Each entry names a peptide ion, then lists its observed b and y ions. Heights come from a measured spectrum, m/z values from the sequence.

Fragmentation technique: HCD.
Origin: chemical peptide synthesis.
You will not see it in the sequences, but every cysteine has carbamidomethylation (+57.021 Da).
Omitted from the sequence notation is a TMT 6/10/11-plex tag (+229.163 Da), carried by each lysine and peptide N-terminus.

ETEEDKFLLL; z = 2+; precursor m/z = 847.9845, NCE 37
245.1860 30 y2+
359.2128 400 b1+
460.2605 100 b2+
505.3384 40 y4+
589.3031 160 b3+
595.8189 390 b6++
669.3531 889 b7++
718.3456 130 b4+
725.8951 999 b8++
782.4371 430 b9++
833.3726 549 b5+
862.5963 230 y5+
977.6233 50 y6+
1106.6659 40 y7+
1190.6305 10 b6+
1235.7085 20 y8+
1336.7561 50 y9+

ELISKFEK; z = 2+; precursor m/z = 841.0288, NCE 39
359.2128 999 b1+
376.2757 649 y1+
472.2969 929 b2+
505.3183 290 y2+
515.3391 90 b5++
548.8420 150 y5++
585.3809 509 b3+
588.8733 80 b6++
605.3840 90 y6++
652.3867 350 y3+
653.3946 160 b7++
661.9260 290 y7++
672.4130 160 b4+
1009.6447 120 y4+
1029.6709 170 b5+
1096.6766 310 y5+
1176.7393 80 b6+
1209.7607 160 y6+
1305.7819 130 b7+
1322.8448 150 y7+

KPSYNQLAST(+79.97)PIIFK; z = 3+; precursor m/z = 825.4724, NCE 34
294.2177 70 b1++
376.2757 320 y1+
386.2601 60 b3++
423.7862 100 y5++
467.7917 40 b4++
523.3442 559 y2+
524.8132 170 b5++
587.4281 260 b1+
588.8425 899 b6++
636.4282 500 y3+
645.3845 889 b7++
680.9031 999 b8++
724.4191 230 b9++
749.5123 110 y4+
846.5651 719 y5+
919.9945 30 b12++
934.5762 20 b4+
976.5366 10 b13++
1048.6191 30 b5+
1114.6111 30 y7+
1176.6777 40 b6+
1185.6482 20 y8+
1289.7618 50 b7+
1360.7990 60 b8+
1447.8309 10 b9+

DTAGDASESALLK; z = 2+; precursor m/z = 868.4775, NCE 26
345.1971 290 b1+
376.2757 569 y1+
446.2448 150 b2+
489.3598 270 y2+
517.2819 200 b3+
574.3034 70 b4+
602.4438 160 y3+
673.4810 80 y4+
689.3303 999 b5+
760.3675 150 b6+
760.5130 220 y5+
847.3995 80 b7+
889.5556 80 y6+
976.4421 120 b8+
976.5876 110 y7+
1047.6248 729 y8+
1063.4741 80 b9+
1134.5112 140 b10+
1162.6517 60 y9+
1219.6731 150 y10+
1247.5953 220 b11+
1290.7102 100 y11+
1360.6793 240 b12+
1391.7579 150 y12+

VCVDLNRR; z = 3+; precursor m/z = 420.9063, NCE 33
166.1137 10 y2++
175.1190 110 y1+
223.1351 20 y3++
279.6772 999 y4++
329.2386 80 b1+
337.1906 20 y5++
445.2630 10 y3+
466.7402 30 y7++
489.2693 90 b2+
543.8000 20 b7++
588.3377 20 b3+
703.3646 120 b4+

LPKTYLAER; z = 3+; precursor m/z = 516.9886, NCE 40
175.1190 999 y1+
304.1616 40 y2+
343.2543 549 b1+
375.1987 70 y3+
399.2861 120 b3++
440.3070 20 b2+
449.8099 220 b4++
488.2827 70 y4+
531.3416 430 b5++
555.3295 30 y7++
587.8837 260 b6++
603.8558 879 y8++
623.4022 140 b7++
651.3461 70 y5+
687.9235 110 b8++
752.3937 90 y6+
1206.7043 40 y8+

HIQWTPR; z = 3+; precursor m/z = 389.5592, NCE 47
175.1190 689 y1+
184.1182 100 b1++
272.1717 330 y2+
367.2291 999 b1+
373.2194 80 y3+
480.3132 80 b2+
559.2987 70 y4+
608.3718 20 b3+
687.3573 10 y5+

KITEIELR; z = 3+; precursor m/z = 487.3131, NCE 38
175.1190 500 y1+
288.2030 999 y2+
294.2177 170 b1++
350.7597 90 b2++
401.2836 120 b3++
417.2456 40 y3+
465.8049 799 b4++
522.3469 400 b5++
530.3297 130 y4+
586.8682 899 b6++
643.4102 100 b7++
659.3723 50 y5+
760.4199 80 y6+
873.5040 70 y7+
930.6024 30 b4+
1172.7291 10 b6+

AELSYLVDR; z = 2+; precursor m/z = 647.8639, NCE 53
175.1190 999 y1+
290.1459 80 y2+
301.2073 400 b1+
389.2143 40 y3+
430.2499 899 b2+
502.2984 30 y4+
543.3340 380 b3+
630.3660 450 b4+
665.3617 10 y5+
752.3937 10 y6+
793.4293 40 b5+
865.4778 10 y7+

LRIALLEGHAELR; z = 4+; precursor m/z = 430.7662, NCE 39
175.1190 400 y1+
250.1813 120 b2++
288.2030 360 y2+
306.7234 20 b3++
313.1745 240 y5++
341.6852 100 y6++
342.2419 160 b4++
343.2543 80 b1+
398.7840 340 b5++
406.2065 30 y7++
411.5941 60 b9+++
417.2456 340 y3+
455.3260 370 b6++
462.7485 30 y8++
478.2873 20 b11+++
488.2827 999 y4+
499.3554 10 b2+
519.8473 619 b7++
548.3580 859 b8++
616.8875 20 b9++
625.3416 50 y5+
682.3631 70 y6+
683.4766 30 b4+
796.5606 80 b5+
811.4057 40 y7+
909.6447 20 b6+
924.4897 10 y8+
1095.7087 10 b8+